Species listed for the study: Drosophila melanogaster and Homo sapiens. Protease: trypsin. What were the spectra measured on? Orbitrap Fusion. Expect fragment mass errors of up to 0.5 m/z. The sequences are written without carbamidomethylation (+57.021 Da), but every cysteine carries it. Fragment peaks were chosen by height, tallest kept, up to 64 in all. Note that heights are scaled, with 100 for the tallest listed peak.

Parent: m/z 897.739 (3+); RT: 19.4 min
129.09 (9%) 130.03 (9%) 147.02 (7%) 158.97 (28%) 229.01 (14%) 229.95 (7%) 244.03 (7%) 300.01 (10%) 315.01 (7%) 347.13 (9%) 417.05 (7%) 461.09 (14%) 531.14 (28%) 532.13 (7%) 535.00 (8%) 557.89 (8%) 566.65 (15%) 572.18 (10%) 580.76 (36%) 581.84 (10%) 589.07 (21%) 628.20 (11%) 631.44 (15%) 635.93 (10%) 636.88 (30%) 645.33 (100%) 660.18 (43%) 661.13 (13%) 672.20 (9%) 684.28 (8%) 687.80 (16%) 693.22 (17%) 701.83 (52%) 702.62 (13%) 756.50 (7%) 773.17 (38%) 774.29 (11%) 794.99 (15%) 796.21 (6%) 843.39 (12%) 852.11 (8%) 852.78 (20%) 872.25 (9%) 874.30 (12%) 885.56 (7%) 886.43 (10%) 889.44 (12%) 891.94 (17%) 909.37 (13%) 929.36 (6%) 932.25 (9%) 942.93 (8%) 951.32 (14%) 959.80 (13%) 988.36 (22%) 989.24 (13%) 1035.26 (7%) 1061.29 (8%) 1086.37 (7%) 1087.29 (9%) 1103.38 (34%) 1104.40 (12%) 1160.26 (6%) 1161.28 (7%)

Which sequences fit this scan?
#1 GGNANEDHHEVELWDNTIAQNAEK	0.99

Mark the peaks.
645.33 b12++ or y11++
701.83 y12++ or b13++
660.18 y6+
773.17 y7+
580.76 b11++
1103.38 y10+
531.14 b10++
158.97 W immonium
988.36 y9+
589.07 y5+
852.78 b15++
891.94 precursor-H2O+++
794.99 b14++
229.01 b3+
461.09 y4+
909.37 b16++
661.13 y6+ M+1
989.24 y9+ M+1
959.80 b17++
1104.40 y10+ M+1
874.30 y8+
774.29 y7+ M+1
572.18 y5-NH3+
300.01 b4+
347.13 y3+
932.25 b9+
1061.29 b10+
147.02 y1+
1086.37 y10-NH3+
1160.26 b11+

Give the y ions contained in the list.
y1, y3, y4, y5, y6, y7, y8, y9 and y10.